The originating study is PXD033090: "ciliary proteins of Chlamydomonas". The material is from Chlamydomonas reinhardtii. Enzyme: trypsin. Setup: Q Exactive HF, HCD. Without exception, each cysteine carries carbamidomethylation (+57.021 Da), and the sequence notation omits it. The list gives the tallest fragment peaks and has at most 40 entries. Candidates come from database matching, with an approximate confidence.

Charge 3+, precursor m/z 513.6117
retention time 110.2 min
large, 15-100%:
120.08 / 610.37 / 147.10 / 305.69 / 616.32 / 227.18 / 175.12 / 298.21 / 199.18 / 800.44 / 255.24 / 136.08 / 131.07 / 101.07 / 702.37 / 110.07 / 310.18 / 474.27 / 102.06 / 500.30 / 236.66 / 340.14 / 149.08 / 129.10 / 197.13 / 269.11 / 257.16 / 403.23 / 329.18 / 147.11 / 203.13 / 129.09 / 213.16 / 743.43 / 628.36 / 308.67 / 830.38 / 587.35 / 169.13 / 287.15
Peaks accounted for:
ion	m/z
y1 +R	175.12
y4²⁺ +PLQ	257.16
y5 +P	610.37
y5²⁺	305.69
b2 +MH	269.11
b3 +A	340.14
immonium Q	101.07
immonium E	102.06
immonium H	110.07
immonium F	120.08
Putative peptide: MHAFTLEVPPLQR
Confidence in the match: confident
Chemical formula: C70H111N19O18S
Mass error: +3.7 ppm
Intensity explained: 34%
Cleavages seen: 5 of 12
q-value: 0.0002